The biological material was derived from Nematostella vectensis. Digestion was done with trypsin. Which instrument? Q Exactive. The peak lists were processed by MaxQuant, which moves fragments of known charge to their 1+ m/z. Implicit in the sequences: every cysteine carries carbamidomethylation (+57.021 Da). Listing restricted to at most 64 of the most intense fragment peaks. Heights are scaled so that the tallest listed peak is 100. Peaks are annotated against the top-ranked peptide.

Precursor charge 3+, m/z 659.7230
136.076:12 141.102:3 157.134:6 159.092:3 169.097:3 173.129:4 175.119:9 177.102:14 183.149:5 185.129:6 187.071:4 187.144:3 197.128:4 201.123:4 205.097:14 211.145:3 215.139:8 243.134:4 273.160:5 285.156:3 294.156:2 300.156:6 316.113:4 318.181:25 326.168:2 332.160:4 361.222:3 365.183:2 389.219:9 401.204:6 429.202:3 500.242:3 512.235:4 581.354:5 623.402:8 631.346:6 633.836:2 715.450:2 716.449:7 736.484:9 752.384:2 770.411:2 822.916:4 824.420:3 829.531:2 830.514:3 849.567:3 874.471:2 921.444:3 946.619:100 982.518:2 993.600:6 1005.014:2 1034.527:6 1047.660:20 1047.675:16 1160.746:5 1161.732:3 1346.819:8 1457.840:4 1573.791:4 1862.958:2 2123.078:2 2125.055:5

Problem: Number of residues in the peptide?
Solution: A total of 18 residues.

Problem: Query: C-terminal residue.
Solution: Arginine (R)

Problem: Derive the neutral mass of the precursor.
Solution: 1976.147 Da, obtained as 3 × (m/z − 1.00728).

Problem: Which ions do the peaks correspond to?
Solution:
- 175.119: y1
- 623.402: y5
- 736.484: y6
- 849.567: y7
- 946.619: y8
- 1047.660: y9
- 1160.746: y10
- 1346.819: y12
- 205.097: b2
- 318.181: b3
- 389.219: b4
- 631.346: b6
- 1457.840: y13-18
- 177.102: a2
- 361.222: a4
- 157.134: internal LA-28
- 183.149: internal PI-28
- 185.129: internal LA
- 187.071: internal EG
- 187.144: internal LT-28
- 197.128: internal LT-18
- 211.145: internal PI
- 215.139: internal LT
- 243.134: internal LE
- 300.156: internal LEG
- 316.113: internal EGE
- 401.204: internal GELT

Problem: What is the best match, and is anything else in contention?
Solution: {"GFLALEGELTPILVHLVR": 0.99}

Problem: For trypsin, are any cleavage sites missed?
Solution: No missed sites.

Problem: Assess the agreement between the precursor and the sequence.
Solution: theoretical_mz=659.7226; error=+0.7 ppm.

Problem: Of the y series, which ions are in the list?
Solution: y1, y5, y6, y7, y8, y9, y10 and y12.